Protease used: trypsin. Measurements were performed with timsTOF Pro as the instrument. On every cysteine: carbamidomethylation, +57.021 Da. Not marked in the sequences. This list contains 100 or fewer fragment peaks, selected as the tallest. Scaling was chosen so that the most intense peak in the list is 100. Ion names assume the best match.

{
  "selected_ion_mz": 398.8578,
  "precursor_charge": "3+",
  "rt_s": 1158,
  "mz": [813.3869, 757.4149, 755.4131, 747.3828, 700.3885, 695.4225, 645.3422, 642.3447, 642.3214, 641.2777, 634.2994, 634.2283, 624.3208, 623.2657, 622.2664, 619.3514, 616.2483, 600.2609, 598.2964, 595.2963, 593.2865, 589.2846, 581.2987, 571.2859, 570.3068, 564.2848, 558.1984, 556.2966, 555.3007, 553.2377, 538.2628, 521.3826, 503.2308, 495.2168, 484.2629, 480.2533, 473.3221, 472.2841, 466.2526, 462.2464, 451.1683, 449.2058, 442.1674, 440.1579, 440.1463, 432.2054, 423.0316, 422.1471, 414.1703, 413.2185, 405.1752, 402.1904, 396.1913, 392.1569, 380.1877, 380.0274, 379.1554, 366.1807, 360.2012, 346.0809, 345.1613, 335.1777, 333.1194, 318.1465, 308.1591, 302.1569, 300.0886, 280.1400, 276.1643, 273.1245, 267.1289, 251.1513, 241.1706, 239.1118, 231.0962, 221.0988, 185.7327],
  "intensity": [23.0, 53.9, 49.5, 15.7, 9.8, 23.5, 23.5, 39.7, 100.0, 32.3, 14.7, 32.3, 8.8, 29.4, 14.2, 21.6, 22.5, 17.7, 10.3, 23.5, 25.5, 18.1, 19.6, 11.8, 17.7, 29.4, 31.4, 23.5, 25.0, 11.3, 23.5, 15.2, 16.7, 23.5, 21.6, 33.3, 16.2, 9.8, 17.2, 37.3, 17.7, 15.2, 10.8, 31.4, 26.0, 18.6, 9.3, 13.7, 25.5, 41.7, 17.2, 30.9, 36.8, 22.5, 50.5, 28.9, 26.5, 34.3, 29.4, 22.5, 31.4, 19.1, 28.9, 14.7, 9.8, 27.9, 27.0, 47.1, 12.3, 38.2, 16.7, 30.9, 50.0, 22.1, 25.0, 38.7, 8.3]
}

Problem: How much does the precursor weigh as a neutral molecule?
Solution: Multiplying (m/z − 1.00728) by 3 gives a neutral mass of 1193.552 Da.

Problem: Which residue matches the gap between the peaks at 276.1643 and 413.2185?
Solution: A gap of 137.0542 fits histidine (H), residue mass 137.0589.

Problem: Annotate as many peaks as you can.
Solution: 276.1643 y2 | 413.2185 y3 | 484.2629 y4 | 555.3007 y5 | 642.3214 y6 | 755.4131 y7 | 440.1579 b3 | 553.2377 b4 | 396.1913 y3-NH3 | 466.2526 y4-H2O | 538.2628 y5-NH3 | 624.3208 y6-H2O | 422.1471 b3-H2O | 622.2664 b5-H2O | 280.1400 internal-AAH | 380.1877 internal-EHL

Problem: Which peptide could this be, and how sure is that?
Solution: [Acetyl]-MEHLSAAHTR
How sure: very high
Alternative assignments: nothing close

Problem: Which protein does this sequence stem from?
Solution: Leukocyte elastase inhibitor (LOC113068785, A0A6P6ML23, Carassius auratus), residues 1 to 10 (not unique: other genes encoding it, 3).

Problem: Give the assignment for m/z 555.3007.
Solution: m/z 555.3007 is y5: the last 5 residues (AAHTR), charge 1+.

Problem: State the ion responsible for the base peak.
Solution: m/z 642.3214 is due to y6, that is, the last 6 residues (SAAHTR), charge 1+.

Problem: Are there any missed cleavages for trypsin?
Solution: No.